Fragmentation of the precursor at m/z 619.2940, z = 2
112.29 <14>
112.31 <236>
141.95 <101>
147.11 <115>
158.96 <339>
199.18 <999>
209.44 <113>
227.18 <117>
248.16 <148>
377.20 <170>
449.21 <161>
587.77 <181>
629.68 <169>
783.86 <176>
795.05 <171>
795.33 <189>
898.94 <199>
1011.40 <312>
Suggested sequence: IITDTDDSETK [very high, 99%]
Modifications: none | Chemical formula: C50H84N12O24 | Monoisotopic mass: 1236.5721 Da | Order not fixed by the main ion series: T3-D4, T5-S8
Matched peaks: 147.11 = y1 +K | 248.16 = y2 +T | 377.20 = y3 +E | 795.33 = y7 | 227.18 = b2 +II | 199.18 = a2

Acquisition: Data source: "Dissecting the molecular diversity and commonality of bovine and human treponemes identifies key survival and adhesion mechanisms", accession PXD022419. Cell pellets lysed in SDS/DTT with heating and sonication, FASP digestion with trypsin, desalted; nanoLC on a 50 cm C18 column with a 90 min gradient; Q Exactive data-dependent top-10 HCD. Sample details: organism: Treponema pedis; material: cell pellet. The digest was prepared with trypsin. Spectra from Q Exactive.